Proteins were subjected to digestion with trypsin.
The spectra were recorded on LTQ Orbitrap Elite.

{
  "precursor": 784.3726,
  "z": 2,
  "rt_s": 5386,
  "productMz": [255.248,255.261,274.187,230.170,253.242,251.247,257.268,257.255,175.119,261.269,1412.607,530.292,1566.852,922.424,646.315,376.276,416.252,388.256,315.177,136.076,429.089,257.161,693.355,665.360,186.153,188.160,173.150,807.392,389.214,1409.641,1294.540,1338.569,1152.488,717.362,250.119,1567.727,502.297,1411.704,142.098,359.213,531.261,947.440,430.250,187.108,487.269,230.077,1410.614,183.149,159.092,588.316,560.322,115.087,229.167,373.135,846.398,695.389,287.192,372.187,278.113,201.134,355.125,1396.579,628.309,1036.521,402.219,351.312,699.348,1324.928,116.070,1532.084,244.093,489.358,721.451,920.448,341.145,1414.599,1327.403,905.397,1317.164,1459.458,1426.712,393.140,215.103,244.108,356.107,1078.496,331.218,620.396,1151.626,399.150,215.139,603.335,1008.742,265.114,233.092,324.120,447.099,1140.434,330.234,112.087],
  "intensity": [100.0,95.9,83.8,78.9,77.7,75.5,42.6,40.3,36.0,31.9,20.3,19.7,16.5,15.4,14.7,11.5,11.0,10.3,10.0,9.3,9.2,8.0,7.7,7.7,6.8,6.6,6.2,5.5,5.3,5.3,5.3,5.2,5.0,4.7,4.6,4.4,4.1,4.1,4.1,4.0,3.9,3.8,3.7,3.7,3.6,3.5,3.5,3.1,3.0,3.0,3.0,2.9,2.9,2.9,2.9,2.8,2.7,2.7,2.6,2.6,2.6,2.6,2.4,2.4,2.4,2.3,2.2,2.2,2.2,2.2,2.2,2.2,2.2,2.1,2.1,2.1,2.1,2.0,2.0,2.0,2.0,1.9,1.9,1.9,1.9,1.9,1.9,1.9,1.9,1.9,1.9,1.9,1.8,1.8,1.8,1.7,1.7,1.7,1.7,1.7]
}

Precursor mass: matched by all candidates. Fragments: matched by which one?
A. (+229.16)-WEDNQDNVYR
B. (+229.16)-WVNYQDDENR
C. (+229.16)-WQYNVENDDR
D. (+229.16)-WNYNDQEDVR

(+229.16)-WNYNDQEDVR, option D. b and y ions that find a matching peak: 3 for A, 3 for B, 3 for C and 10 for D.

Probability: 99%
Peak labels:
Imm-R-NH3	112.087
Imm-Y	136.076
Imm-W	159.092
y1	175.119
intact tag	230.170
y2-NH3	257.161
y2	274.187
internal DQE-H2O	355.125
y3-NH3	372.187
internal DQE	373.135
a1	388.256
y3	389.214
internal YND	393.140
b1	416.252
a2	502.297
b2	530.292
y5-H2O	628.309
y5	646.315
a3	665.360
b3	693.355
b4	807.392
b5-NH3	905.397
b5	922.424
y9	1152.488
precursor	1567.727